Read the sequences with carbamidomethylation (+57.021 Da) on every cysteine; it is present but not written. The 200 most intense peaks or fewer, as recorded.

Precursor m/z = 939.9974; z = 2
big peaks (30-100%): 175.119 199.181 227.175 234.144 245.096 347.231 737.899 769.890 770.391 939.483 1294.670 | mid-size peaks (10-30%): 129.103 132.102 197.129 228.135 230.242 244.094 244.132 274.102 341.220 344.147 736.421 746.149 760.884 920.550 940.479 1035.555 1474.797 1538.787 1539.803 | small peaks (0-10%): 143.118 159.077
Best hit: ILNPM[+15.9949]GTTDAIEFLISK - 99%
Modified residues: oxidation on M5
Formula: C84H139N19O27S
Theoretical neutral mass: 1877.9809 Da
Bonds covered: 8 of 16
Taxon: Paracoccus denitrificans
Peak annotations:
| m/z | ion |
|---|---|
| 129.103 | y1-H2O |
| 159.077 | internal-GT |
| 199.181 | a2 |
| 227.175 | b2 |
| 228.135 | internal-LN |
| 234.144 | y2 |
| 245.096 | internal-PM[+15.9949] |
| 341.220 | b3 |
| 347.231 | y3 |
| 736.421 | y6 |
| 760.884 | y14-H2O 2+ |
| 769.890 | y14 2+ |
| 770.391 | y14 2+ iso1 |
| 920.550 | y8 |
| 1035.555 | y9 |
| 1294.670 | y12 |
| 1538.787 | y14 |
| 1539.803 | y14 iso1 |

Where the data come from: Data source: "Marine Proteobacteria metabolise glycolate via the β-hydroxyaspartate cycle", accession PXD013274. The sample is from Paracoccus denitrificans PD1222. Sample conditions: strain: PD1222; material: cells; time: mid-exponential phase; extract: SDS lysate, tryptic peptides (SP3). Proteins were proteolysed with trypsin. Data acquired on Q Exactive.